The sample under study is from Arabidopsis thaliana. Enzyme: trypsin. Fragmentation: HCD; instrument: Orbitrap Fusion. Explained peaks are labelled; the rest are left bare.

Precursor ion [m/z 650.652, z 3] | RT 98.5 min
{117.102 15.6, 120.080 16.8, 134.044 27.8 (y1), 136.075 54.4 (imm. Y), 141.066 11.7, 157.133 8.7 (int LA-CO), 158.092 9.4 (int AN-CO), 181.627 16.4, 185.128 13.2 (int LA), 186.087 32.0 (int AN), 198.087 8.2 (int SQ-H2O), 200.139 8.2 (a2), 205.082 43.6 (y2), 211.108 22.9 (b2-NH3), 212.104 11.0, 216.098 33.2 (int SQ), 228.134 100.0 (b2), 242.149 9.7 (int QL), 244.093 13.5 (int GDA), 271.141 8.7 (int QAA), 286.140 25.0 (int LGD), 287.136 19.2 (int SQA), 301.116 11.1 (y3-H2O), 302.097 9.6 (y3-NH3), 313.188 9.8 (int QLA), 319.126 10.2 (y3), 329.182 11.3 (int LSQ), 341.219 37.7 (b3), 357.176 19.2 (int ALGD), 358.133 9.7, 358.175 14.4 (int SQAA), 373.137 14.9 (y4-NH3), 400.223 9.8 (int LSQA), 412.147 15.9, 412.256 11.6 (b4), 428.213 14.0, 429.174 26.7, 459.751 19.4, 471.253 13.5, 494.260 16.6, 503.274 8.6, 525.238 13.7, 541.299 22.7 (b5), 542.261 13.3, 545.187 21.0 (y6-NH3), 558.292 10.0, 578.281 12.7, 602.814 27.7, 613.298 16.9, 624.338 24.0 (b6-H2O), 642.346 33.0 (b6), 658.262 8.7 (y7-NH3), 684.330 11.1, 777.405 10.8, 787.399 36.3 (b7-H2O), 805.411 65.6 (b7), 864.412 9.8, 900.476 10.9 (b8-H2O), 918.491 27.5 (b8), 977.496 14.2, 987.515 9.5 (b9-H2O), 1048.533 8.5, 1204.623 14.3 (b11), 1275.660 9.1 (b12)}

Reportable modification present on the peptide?
None.

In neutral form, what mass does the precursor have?
1948.934 Da = 3 × (m/z − 1.00728).

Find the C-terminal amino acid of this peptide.
D, aspartate.

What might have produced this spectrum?
VQLAETYLSQAALGDANAD, firm